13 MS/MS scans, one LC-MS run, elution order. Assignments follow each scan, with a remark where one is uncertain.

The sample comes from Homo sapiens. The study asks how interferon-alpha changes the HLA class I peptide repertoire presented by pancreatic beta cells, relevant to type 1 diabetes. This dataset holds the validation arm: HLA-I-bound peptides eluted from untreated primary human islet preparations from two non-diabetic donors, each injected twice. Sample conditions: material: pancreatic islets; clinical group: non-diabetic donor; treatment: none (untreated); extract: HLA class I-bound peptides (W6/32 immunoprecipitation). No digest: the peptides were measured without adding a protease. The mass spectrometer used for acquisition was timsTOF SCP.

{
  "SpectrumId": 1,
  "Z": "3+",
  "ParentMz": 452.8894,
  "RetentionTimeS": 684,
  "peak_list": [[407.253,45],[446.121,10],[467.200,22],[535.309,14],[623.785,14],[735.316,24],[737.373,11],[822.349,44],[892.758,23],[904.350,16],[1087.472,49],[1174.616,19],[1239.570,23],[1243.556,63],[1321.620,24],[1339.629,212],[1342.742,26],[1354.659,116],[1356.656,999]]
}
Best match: no reliable match

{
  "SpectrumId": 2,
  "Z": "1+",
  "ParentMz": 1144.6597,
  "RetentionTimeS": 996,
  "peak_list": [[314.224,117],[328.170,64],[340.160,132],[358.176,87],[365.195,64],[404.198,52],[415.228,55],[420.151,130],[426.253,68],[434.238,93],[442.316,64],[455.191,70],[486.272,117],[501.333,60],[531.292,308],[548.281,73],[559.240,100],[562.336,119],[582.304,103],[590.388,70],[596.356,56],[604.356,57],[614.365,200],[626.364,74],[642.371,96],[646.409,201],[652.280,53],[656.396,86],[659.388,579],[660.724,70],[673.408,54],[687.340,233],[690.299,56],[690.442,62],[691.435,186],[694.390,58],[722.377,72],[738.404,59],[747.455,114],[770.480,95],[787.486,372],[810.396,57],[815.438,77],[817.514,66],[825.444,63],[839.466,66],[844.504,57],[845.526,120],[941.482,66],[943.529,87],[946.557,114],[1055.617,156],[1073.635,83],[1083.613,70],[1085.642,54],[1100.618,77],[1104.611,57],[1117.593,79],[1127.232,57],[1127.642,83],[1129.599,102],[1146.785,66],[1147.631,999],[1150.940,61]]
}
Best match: PTFGKKKGPNA
Conf.: fairly high, 95%
Competing matches: nothing close
Calculated monoisotopic mass: 1143.6400 Da
Bonds covered: 6 of 10
Order taken from the database: P1-T2, F3-K5, P9-N10
What each peak is: 314.224 internal GKK; 340.160 y4-H2O; 358.176 y4; 434.238 internal TFGK; 442.316 internal GKKK; 486.272 y5; 531.292 b5; 614.365 y6; 642.371 b6-NH3; 659.388 b6; 770.480 b7-NH3; 787.486 b7; 844.504 b8; 946.557 y9; 1055.617 b10; 1127.642 parent-NH3

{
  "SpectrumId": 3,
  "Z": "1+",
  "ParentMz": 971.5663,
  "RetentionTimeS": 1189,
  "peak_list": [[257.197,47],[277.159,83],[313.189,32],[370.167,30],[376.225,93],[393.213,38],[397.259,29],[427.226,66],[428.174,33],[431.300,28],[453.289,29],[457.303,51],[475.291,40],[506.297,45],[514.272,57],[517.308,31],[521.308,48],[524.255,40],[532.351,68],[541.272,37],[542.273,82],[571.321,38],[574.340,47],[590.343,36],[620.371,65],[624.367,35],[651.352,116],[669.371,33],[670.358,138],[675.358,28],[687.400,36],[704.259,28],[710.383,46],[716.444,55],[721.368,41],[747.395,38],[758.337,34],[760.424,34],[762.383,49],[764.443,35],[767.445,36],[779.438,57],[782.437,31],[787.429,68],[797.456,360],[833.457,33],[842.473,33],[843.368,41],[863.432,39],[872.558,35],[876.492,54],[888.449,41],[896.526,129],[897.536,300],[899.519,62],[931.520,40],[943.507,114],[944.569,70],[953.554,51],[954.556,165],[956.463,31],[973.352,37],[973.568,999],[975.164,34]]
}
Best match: YLYTKKVG
Conf.: fairly high, 95%
Competing matches: nothing close
Calculated monoisotopic mass: 970.5488 Da
Bonds covered: 6 of 7
Order taken from the database: Y1-L2
What each peak is: 277.159 b2; 393.213 internal YTK; 431.300 y4; 506.297 internal LYTK; 521.308 internal YTKK; 532.351 y5; 541.272 b4; 651.352 b5-H2O; 669.371 b5; 779.438 b6-H2O; 797.456 b6; 896.526 b7; 953.554 parent-H2O; 954.556 parent-NH3

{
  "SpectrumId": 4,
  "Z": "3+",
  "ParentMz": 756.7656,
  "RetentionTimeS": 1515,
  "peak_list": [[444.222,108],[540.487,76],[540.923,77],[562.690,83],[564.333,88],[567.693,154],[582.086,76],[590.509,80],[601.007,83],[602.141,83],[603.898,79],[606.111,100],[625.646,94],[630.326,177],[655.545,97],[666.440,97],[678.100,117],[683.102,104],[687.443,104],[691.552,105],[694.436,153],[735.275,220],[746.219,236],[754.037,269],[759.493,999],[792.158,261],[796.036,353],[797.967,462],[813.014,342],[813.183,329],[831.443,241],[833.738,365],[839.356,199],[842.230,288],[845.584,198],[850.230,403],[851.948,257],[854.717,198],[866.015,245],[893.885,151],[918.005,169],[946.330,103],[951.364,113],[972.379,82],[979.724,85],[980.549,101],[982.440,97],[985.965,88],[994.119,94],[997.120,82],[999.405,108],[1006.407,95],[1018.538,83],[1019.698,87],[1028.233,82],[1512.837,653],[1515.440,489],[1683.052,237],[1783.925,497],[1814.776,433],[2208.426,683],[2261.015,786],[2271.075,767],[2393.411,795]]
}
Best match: not identified

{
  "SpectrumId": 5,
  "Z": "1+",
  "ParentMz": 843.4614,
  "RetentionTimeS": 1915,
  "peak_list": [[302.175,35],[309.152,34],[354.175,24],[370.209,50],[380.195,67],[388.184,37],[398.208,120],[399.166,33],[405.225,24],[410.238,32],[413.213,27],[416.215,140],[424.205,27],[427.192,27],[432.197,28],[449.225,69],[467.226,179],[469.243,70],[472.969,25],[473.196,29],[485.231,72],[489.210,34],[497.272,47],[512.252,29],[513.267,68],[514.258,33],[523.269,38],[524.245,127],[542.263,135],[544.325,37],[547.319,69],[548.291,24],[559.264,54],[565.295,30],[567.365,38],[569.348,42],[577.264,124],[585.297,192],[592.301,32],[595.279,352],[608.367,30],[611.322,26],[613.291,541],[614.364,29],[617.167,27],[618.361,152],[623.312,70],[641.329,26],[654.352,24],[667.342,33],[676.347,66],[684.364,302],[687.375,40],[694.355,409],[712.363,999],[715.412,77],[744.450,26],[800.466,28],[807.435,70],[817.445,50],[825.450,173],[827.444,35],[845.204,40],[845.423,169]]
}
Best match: GPAATSGAVL
Conf.: fairly high, 95%
Competing matches: nothing close
Calculated monoisotopic mass: 842.4498 Da
Bonds covered: 7 of 9
Order taken from the database: G1-A3
What each peak is: 370.209 a5; 380.195 b5-H2O; 398.208 b5; 467.226 b6-H2O; 485.231 b6; 524.245 b7-H2O; 542.263 b7; 547.319 y6; 585.297 a8; 595.279 b8-H2O; 613.291 b8; 618.361 y7; 694.355 b9-H2O; 712.363 b9; 825.450 parent-H2O

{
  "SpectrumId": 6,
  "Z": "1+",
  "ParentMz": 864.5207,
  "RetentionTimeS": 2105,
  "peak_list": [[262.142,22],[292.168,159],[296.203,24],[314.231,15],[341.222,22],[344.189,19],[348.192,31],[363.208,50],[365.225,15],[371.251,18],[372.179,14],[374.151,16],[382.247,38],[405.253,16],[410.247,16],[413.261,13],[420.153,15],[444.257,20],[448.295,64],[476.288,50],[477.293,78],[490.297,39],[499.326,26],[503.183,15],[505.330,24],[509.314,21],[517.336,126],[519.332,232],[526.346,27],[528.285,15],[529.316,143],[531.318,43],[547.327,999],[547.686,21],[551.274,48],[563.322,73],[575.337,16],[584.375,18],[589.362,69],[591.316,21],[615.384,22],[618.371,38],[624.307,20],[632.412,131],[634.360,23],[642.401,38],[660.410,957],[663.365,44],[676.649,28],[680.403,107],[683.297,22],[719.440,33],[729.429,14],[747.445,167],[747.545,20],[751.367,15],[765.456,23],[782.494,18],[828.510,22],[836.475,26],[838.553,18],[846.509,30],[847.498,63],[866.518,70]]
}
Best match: ALYKAISV
Conf.: fairly high, 95%
Competing matches: nothing close
Calculated monoisotopic mass: 863.5117 Da
Bonds covered: 6 of 7
Order taken from the database: A1-L2
What each peak is: 292.168 internal YK; 348.192 b3; 363.208 internal YKA; 405.253 internal LYK; 448.295 a4; 476.288 b4; 499.326 y5-H2O; 517.336 y5; 519.332 a5; 529.316 b5-H2O; 547.327 b5; 632.412 a6; 642.401 b6-H2O; 660.410 b6; 663.365 y6-NH3; 680.403 y6; 719.440 a7; 729.429 b7-H2O; 747.445 b7; 846.509 parent-H2O; 847.498 parent-NH3

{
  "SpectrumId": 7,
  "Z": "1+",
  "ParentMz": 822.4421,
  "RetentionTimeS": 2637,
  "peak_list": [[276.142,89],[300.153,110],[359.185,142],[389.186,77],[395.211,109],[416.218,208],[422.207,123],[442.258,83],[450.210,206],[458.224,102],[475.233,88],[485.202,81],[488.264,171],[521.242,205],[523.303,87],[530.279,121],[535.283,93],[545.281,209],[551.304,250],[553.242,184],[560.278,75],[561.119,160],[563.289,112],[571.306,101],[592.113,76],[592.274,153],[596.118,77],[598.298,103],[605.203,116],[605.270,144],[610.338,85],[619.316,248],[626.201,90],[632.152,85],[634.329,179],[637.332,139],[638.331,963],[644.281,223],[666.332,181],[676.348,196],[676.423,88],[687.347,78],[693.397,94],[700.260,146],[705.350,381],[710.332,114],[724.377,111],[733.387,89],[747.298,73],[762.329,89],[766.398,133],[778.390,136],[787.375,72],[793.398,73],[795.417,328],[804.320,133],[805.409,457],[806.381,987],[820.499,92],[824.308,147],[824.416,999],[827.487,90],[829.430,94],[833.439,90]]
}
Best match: ALSGSFAAV
Conf.: fairly high, 95%
Competing matches: nothing close
Calculated monoisotopic mass: 821.4283 Da
Bonds covered: 6 of 8
Order taken from the database: A1-L2, G4-S5
What each peak is: 416.218 b5; 545.281 b6-H2O; 551.304 y6; 563.289 b6; 634.329 b7; 638.331 y7; 687.347 b8-H2O; 705.350 b8; 733.387 y8-H2O; 805.409 parent-NH3

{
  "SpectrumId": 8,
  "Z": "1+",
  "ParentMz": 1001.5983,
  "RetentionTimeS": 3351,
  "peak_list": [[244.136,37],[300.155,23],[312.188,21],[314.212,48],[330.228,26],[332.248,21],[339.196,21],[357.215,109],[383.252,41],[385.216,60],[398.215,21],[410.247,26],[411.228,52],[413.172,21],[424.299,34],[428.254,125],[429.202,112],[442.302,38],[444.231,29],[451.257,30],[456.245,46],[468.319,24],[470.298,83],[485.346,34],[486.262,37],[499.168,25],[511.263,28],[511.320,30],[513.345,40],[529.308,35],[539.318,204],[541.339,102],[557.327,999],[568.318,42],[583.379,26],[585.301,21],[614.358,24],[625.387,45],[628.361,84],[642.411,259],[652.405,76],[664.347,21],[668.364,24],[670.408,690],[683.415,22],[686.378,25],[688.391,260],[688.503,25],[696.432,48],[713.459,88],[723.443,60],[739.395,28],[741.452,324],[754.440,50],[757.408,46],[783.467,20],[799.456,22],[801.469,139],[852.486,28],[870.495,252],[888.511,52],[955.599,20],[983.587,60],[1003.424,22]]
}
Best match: SLLKDLAEI
Conf.: high, 98%
Competing matches: nothing close
Calculated monoisotopic mass: 1000.5805 Da
Bonds covered: 7 of 8
Order taken from the database: S1-L2
What each peak is: 300.155 internal DLA; 314.212 b3; 357.215 internal LKD; 424.299 b4-H2O; 428.254 internal KDLA; 429.202 internal DLAE; 442.302 b4; 470.298 internal LLKD; 539.318 b5-H2O; 557.327 b5; 642.411 a6; 652.405 b6-H2O; 670.408 b6; 688.391 y6; 713.459 a7; 723.443 b7-H2O; 741.452 b7; 783.467 y7-H2O; 801.469 y7; 852.486 b8-H2O; 870.495 b8; 983.587 parent-H2O

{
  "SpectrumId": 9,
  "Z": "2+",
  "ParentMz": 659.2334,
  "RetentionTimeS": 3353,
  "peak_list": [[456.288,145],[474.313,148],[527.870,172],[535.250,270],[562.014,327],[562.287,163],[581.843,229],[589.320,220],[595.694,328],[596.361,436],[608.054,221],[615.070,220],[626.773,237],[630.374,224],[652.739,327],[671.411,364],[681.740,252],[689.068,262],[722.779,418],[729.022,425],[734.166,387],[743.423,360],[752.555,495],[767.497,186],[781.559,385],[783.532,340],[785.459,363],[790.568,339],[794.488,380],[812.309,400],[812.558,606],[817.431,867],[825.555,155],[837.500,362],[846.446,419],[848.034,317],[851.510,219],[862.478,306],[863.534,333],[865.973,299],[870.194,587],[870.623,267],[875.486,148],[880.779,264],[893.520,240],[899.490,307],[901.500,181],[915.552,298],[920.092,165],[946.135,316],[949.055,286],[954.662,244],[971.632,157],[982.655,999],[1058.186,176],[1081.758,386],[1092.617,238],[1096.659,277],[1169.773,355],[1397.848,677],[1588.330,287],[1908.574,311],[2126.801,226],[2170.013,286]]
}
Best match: unknown

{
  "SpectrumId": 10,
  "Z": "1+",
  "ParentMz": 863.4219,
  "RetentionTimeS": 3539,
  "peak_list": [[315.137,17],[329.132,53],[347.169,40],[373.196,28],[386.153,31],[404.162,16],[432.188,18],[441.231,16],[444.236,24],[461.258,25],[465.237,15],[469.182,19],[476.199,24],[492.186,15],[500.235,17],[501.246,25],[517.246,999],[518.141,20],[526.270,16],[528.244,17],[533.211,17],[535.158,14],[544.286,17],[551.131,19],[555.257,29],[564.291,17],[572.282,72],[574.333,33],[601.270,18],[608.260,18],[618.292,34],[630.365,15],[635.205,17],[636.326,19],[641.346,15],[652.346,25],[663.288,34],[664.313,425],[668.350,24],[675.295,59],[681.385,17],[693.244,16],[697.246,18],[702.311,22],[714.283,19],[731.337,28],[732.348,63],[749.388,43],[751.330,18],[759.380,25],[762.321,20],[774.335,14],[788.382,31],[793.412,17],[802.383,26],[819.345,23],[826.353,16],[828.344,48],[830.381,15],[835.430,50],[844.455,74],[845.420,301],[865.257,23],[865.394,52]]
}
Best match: AQFPGACGL
Conf.: fairly high, 95%
Competing matches: nothing close
Calculated monoisotopic mass: 862.4007 Da
Bonds covered: 5 of 8
Order taken from the database: A1-Q2, P4-G5, G8-L9
What each peak is: 329.132 internal PGAC; 347.169 b3; 386.153 internal PGACG; 501.246 b5; 517.246 y6; 544.286 a6; 555.257 b6-NH3; 572.282 b6; 664.313 y7; 675.295 b7

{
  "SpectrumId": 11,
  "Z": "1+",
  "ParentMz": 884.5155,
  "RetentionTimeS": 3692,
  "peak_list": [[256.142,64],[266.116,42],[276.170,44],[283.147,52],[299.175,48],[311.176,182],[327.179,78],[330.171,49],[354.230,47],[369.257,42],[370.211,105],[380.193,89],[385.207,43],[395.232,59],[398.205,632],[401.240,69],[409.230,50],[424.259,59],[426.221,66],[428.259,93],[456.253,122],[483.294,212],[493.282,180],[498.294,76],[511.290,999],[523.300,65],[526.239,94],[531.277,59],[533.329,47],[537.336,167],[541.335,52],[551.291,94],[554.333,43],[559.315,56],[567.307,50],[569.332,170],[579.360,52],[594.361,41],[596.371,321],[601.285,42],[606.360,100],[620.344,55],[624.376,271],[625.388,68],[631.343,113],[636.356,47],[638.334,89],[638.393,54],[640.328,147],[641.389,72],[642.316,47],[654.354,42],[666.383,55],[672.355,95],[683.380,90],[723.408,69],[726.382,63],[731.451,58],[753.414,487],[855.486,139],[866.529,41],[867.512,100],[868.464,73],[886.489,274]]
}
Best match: VPNSILEL
Conf.: low, 55%
Competing matches: SPAAAILEL [very low, 35%]
What each peak is (first sequence): 311.176 b3; 370.211 a4; 380.193 b4-H2O; 398.205 b4; 428.259 internal NSIL; 483.294 a5; 493.282 b5-H2O; 511.290 b5; 596.371 a6; 606.360 b6-H2O; 624.376 b6; 625.388 b6 isotope; 654.354 internal PNSILE; 753.414 b7

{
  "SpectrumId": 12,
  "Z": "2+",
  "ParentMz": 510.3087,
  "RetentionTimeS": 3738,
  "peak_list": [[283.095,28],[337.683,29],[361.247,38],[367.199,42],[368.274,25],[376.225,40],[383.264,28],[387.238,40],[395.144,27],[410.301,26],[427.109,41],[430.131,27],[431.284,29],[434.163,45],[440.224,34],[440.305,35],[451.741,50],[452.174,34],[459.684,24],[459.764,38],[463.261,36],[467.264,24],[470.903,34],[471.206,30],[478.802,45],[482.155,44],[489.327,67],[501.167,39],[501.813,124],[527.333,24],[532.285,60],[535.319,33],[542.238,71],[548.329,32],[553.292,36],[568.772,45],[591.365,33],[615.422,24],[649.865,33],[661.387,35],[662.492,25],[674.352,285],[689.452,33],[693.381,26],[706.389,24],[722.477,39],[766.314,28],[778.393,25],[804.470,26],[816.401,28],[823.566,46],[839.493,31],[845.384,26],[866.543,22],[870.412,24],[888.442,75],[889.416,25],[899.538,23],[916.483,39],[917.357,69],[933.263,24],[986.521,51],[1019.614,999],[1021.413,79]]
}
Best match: unassigned

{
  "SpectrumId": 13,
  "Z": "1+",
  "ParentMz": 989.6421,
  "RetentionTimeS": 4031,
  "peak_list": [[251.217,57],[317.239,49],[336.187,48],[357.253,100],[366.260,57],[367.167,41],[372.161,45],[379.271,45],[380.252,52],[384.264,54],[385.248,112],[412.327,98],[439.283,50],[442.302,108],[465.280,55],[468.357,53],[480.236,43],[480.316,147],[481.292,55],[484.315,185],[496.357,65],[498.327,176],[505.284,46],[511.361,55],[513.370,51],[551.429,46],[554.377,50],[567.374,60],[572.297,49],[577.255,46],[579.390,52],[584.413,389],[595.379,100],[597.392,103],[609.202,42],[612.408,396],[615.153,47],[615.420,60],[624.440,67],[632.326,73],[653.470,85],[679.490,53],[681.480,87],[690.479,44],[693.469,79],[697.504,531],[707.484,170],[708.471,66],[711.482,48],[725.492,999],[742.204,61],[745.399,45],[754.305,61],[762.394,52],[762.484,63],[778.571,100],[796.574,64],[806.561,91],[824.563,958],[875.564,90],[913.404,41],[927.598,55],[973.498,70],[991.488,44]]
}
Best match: KVTLGLLVF
Conf.: fairly high, 90%
Competing matches: nothing close
Calculated monoisotopic mass: 988.6321 Da
Bonds covered: 4 of 8
Order taken from the database: K1-L4, G5-L6
What each peak is: 385.248 internal TLGL; 442.302 b4; 584.413 a6; 595.379 b6-NH3; 612.408 b6; 697.504 a7; 707.484 b7-H2O; 708.471 b7-NH3; 725.492 b7; 796.574 a8; 824.563 b8